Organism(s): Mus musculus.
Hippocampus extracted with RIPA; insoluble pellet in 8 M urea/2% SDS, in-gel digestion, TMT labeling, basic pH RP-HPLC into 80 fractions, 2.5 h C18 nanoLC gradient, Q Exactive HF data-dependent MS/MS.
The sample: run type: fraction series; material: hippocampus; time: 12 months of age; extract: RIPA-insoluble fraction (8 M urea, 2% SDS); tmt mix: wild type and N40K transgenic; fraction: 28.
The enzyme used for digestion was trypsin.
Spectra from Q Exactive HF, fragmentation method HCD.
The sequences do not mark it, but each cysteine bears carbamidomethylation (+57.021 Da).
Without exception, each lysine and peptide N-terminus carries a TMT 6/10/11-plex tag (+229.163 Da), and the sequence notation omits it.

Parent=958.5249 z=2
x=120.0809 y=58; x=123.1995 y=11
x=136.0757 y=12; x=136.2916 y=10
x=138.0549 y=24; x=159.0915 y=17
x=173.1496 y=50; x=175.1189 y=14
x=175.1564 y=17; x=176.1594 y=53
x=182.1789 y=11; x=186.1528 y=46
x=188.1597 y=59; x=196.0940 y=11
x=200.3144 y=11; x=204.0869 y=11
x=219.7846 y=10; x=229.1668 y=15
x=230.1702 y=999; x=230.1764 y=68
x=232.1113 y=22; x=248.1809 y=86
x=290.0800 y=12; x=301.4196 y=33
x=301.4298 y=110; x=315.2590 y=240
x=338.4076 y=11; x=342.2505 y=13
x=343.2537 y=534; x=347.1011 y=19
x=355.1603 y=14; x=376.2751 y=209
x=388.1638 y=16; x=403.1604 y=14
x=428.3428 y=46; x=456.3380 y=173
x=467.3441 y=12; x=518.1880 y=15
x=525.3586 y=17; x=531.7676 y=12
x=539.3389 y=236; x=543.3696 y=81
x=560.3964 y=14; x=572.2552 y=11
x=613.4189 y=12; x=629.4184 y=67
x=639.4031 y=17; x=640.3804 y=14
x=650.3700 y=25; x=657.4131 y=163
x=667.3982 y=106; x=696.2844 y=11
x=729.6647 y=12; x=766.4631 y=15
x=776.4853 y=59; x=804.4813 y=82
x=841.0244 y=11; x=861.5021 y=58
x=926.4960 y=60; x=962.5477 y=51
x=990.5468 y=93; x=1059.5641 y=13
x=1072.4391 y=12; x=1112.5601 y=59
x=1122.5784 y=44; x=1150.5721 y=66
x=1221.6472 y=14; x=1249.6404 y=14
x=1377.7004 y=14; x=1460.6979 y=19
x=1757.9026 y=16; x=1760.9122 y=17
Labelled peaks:
- imm(F), 120.0809
- imm(Y), 136.0757
- whole tag, 230.1702
- internal-EC, 290.0800
- a1, 315.2590
- b1, 343.2537
- internal-GEC, 347.1011
- y1, 376.2751
- internal-CVQ, 388.1638
- a2, 428.3428
- b2, 456.3380
- b3-H2O, 525.3586
- y2, 539.3389
- b3, 543.3696
- a4, 629.4184
- b4-H2O, 639.4031
- b4-NH3, 640.3804
- y3-NH3, 650.3700
- b4, 657.4131
- y3, 667.3982
- y4, 766.4631
- a5, 776.4853
- b5, 804.4813
- b6, 861.5021
- y5, 926.4960
- a7, 962.5477
- b7, 990.5468
- y7, 1112.5601
- a8, 1122.5784
- b8, 1150.5721
- a9, 1221.6472
- b9, 1249.6404
- b10, 1377.7004
- y10, 1460.6979
Proposed peptide: LLSNFGECVQYK
Estimated probability: 99%
Share of listed intensity explained: 80%; Bond coverage: 11 of 11; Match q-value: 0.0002; Protein match: Nesprin-1 (Syne1, Q6ZWR6); Protein's organism: Mus musculus